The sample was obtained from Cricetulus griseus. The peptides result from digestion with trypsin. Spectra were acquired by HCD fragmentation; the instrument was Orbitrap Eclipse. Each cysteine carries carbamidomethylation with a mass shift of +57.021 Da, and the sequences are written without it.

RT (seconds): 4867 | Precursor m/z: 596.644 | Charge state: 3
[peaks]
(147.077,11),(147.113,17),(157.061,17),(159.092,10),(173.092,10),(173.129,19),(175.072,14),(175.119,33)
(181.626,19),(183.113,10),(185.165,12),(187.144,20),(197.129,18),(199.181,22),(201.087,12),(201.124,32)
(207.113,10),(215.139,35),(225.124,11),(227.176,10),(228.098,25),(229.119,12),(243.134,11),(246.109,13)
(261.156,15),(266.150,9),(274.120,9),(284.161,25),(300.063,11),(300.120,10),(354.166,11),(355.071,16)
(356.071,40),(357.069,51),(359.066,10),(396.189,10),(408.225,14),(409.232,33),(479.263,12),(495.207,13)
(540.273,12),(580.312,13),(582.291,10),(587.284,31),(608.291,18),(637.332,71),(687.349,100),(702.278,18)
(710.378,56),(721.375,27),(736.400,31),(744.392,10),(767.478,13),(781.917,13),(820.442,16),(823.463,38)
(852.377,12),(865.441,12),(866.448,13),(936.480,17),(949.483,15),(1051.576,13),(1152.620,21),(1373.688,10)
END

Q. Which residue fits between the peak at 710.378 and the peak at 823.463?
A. The gap is 113.085, which matches leucine or isoleucine (L/I), residue mass 113.084.

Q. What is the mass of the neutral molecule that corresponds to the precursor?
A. 1786.910 Da, the result of (m/z minus 1.00728) times 3.

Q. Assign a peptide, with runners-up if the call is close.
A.
* SSAYGGITDIIIGMPHR, probability 99%

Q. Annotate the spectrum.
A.
- a2, 147.08
- b2-H2O, 157.06
- b2, 175.07
- y1, 175.12
- b3-H2O, 228.10
- b3, 246.11
- y3, 409.23
- y4, 540.27
- y6, 710.38
- y7, 823.46
- b9, 852.38
- y9, 1051.58
- y10, 1152.62

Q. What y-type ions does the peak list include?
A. y1, y3, y4, y6, y7, y9 and y10.

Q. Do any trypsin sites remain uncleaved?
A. No missed cleavages.

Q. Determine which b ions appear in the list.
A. b2, b3 and b9.

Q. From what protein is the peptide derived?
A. 2-oxoadipate dehydrogenase complex component E1 (Dhtkd1, A0A8C2M9M1), residues 208 to 224; it is shared, with other genes numbering 1.